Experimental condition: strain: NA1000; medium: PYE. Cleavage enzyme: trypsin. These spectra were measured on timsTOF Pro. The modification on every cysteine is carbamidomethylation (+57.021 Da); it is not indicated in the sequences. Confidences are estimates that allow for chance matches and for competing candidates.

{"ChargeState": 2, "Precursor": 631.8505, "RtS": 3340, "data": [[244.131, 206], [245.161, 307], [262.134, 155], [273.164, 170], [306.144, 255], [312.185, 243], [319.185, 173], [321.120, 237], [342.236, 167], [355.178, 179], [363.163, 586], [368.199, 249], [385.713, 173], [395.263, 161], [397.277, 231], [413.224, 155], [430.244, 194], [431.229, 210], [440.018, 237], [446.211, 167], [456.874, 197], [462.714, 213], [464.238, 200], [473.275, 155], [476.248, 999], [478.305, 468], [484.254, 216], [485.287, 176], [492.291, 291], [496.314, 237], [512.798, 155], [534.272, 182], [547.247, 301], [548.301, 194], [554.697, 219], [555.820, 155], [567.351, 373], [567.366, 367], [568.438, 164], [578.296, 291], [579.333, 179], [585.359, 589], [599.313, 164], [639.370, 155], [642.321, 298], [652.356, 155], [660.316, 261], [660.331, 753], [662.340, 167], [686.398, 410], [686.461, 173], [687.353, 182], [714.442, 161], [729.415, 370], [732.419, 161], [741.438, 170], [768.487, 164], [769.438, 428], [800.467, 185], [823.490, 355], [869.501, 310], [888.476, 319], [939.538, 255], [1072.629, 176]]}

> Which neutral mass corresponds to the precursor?
That works out to 1261.686 Da: (m/z − 1.00728) × 2.

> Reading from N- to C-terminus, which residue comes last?
A, alanine.

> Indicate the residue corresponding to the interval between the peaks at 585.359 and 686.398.
Difference 101.039, in line with threonine (T) (residue mass 101.048).

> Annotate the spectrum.
* 262.134 = y3
* 585.359 = y6
* 686.398 = y7
* 306.144 = b3
* 363.163 = b4
* 476.248 = b5
* 888.476 = b9
* 244.131 = y3-H2O
* 567.351 = y6-H2O
* 769.438 = y8-H2O
* 939.538 = y10-H2O
* 660.331 = b7-H2O
* 395.263 = internal-PLLA
* 496.314 = internal-PLLAT

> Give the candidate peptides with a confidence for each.
  SAFGLTTPLLATA	99%